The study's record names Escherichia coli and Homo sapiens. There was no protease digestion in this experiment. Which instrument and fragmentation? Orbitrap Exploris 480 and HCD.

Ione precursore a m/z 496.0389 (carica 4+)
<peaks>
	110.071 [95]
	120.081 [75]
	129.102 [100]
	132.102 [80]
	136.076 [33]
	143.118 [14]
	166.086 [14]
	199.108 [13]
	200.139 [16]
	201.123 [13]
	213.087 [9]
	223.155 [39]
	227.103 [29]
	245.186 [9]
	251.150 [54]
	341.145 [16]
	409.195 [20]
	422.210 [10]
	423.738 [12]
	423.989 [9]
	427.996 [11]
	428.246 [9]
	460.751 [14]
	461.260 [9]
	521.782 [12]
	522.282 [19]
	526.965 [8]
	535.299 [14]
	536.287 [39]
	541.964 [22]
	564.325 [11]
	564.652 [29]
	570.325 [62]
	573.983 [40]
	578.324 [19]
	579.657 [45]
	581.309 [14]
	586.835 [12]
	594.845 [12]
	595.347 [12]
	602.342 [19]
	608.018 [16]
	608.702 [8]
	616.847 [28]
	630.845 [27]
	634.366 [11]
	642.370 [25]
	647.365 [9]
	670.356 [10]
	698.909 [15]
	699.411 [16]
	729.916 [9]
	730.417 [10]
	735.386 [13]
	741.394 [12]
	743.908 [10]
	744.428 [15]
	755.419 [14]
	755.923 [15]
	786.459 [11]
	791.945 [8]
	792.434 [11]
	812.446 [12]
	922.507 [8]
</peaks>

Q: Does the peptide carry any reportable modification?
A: No, none.

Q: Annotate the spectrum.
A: 110.071 -> H immonium, 132.102 -> y1, 223.155 -> a2, 245.186 -> y2, 251.150 -> b2, 341.145 -> internal PEN, 409.195 -> internal HRD, 422.210 -> b4, 521.782 -> b9 2+, 522.282 -> internal HRDL, 535.299 -> b5, 541.964 -> b14 3+, 578.324 -> b10 2+, 579.657 -> b15 3+, 634.366 -> b6, 642.370 -> b11 2+, 755.419 -> b13 2+, 755.923 -> b13 2+ isotope, 812.446 -> b14 2+

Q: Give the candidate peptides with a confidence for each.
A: HLNGIVHRDLKPENLLL - high, 99%

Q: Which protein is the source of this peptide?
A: Calcium/calmodulin-dependent protein kinase type II subunit delta (CAMK2D, Q13557, Homo sapiens), residues 128 to 144.

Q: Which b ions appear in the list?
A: b2, b4, b5, b6, b9, b10, b11, b13, b14 and b15.

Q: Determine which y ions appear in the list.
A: y1 and y2.

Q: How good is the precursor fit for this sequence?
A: m/z calculated: 496.0390. Resulting error: -0.2 ppm.